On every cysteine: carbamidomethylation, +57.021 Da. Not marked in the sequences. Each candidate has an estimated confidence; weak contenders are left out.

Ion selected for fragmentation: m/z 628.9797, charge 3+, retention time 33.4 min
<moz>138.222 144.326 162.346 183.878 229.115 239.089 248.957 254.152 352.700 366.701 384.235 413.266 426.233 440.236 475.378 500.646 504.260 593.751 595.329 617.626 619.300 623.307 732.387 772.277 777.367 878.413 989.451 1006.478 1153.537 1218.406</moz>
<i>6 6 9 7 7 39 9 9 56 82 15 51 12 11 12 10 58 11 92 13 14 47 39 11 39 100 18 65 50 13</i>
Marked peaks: 878.413 [y8], 595.329 [b6], 366.701 [b7(2+)], 1006.478 [y9], 504.260 [b9(2+)], 1153.537 [y10], 623.307 [parent-NH3(3+)], 732.387 [b7], 777.367 [y7], 989.451 [y9-NH3], 384.235 [b4], 619.300 [y5], 440.236 [b8(2+)]
Peptide candidates:
- RGVAPNHFQTSAGNCLR (good)
Mods: only the fixed ones; Calculated monoisotopic mass: 1883.9173 Da; Precursor error: -0.0 ppm; Share of listed intensity explained: 69%; Bond coverage: 7 of 16; Protein: Small ribosomal subunit protein eS19 (rps-19, O18650); Species: Caenorhabditis elegans; Precursor neutral mass: 1883.917 Da

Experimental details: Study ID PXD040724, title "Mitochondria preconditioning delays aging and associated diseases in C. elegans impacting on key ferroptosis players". The sample analysed here came from Caenorhabditis elegans. Conditions of this sample: material: whole worms; extract: tryptic digest of worm lysate. Digestion was done with trypsin. Spectra were acquired on Q Exactive.